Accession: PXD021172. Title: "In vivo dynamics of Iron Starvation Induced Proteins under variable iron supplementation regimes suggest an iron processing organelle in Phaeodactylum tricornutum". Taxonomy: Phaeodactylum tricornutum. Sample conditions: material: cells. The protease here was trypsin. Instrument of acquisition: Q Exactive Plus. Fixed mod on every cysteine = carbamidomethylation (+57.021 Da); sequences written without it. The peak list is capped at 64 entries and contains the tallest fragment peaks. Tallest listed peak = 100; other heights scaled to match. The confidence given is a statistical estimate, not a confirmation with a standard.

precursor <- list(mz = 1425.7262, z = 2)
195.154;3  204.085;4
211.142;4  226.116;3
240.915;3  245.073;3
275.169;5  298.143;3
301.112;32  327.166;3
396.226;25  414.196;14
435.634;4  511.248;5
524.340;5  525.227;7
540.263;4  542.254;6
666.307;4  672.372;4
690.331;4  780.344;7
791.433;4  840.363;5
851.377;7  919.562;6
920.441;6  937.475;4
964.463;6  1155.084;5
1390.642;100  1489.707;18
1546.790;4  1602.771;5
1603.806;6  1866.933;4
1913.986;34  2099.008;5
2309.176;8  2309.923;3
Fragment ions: y13 1390.642 | y18 1913.986 | b3 301.112 | y14 1489.707 | b4 414.196 | y22 2309.176 | y7 780.344 | y8 851.377 | b5-NH3 525.227 | b5 542.254 | y9 964.463 | b9-NH3 920.441 | y20 2099.008 | y3 275.169 | y22 2+ 1155.084 | y15 1602.771 | internal-PTLLV 524.340 | y6 666.307 | internal-PI 211.142 | b9 937.475 | internal-PAEEL 540.263 | internal-QP 226.116 | internal-QPT 327.166
First choice: DANLQPIGQPTLLVPAEELANDFEAGK
Probability correct: 90%
Elemental formula: C126H200N32O43 | Calculated monoisotopic mass: 2849.4447 Da | Error: -2.4 ppm | Explained intensity: 76% | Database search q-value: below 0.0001 | Protein: peptidylprolyl isomerase (PHATRDRAFT_bd1648, B7S404) | Protein's organism: Phaeodactylum tricornutum | Measured neutral mass: 2849.438 Da